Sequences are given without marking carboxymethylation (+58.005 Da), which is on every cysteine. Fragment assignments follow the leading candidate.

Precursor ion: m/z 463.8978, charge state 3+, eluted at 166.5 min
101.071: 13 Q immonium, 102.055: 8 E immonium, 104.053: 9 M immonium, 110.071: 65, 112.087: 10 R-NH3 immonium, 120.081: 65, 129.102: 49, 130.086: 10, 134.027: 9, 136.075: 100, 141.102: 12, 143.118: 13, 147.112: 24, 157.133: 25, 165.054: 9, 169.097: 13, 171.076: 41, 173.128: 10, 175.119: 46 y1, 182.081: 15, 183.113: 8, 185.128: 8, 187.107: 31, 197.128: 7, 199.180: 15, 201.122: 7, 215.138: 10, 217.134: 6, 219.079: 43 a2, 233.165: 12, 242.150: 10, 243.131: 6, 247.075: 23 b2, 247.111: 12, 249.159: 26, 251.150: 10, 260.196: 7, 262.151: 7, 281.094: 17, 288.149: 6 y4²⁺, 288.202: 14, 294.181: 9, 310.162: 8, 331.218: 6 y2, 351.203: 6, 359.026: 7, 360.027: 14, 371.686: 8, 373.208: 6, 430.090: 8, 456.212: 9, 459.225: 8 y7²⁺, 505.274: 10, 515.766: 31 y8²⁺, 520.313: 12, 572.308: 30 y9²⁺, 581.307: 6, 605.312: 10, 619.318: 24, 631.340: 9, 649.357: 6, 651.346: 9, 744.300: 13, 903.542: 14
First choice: DMLLQVDDERR - secure, 99%
Elemental formula: C56H96N18O21S
Mass error: -0.2 ppm
Explained intensity: 21%
Organism: Callithrix jacchus
Measured neutral mass: 1388.672 Da

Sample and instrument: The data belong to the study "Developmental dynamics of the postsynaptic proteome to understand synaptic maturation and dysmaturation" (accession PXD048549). Species in the dataset: Callithrix jacchus and Mus musculus. The sample: health: normal; time: adult; extract: postsynaptic density fraction. Proteolysis: trypsin. The fragmentation method was HCD, and the measurements were made on Q Exactive HF-X.